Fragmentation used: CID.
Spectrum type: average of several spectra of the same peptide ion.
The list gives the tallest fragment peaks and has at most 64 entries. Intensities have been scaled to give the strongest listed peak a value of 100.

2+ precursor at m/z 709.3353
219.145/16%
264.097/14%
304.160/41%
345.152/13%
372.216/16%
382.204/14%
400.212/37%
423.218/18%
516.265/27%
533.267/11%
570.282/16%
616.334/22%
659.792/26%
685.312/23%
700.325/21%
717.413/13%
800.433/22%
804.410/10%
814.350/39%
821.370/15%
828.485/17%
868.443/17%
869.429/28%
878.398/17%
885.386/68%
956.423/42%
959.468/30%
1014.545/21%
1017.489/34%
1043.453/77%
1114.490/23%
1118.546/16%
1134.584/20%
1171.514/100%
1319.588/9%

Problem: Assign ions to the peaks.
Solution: 1171.514 (y11), 1043.453 (y9), 885.386 (y7), 956.423 (y8), 304.160 (b3), 814.350 (y6), 659.792 (y12^2), 685.312 (y5), 1114.490 (y10), 700.325 (parent-18^2), 423.218 (y3), 219.145 (a2), 570.282 (y4), 533.267 (b6)

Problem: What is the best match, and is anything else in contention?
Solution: VFGASAAEDFFEK
How sure: near certain, 99%

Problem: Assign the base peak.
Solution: Peak at m/z 1171.514, assigned y11: the last 11 residues (GASAAEDFFEK), charge 1+.